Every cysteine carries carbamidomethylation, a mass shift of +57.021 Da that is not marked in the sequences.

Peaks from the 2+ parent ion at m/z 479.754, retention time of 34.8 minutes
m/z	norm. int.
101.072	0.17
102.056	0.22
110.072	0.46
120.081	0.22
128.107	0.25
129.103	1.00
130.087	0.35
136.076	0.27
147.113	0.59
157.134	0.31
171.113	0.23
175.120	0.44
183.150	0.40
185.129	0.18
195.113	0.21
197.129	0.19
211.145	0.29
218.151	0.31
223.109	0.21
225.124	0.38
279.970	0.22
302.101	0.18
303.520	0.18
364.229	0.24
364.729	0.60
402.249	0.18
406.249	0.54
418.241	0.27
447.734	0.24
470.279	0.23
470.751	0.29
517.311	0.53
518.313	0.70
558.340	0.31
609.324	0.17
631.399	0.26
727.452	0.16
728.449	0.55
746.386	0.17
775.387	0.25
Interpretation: [+42.0106]-IGHYVEAK, 70%
Observed mass: 957.493 Da
Ions assigned:
- 147.113: y1
- 218.151: y2
- 609.324: y5
- 746.386: y6
- 129.103: y1-H2O
- 130.087: y1-NH3
- 195.113: b2-H2O
- 128.107: a1
- 185.129: a2
- 470.751: prec-H2O^2+
- 102.056: Imm-E
- 110.072: Imm-H
- 136.076: Imm-Y

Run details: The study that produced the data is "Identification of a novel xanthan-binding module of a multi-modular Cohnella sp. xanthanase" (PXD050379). The sample material stems from Cohnella sp. Recorded for this sample: strain: 56 VKM B-36720; genome: JAZDQE000000000; material: culture supernatant (secretome); extract: in-gel tryptic digest. Cleavage enzyme: trypsin. Data were collected with HCD fragmentation on Q Exactive HF.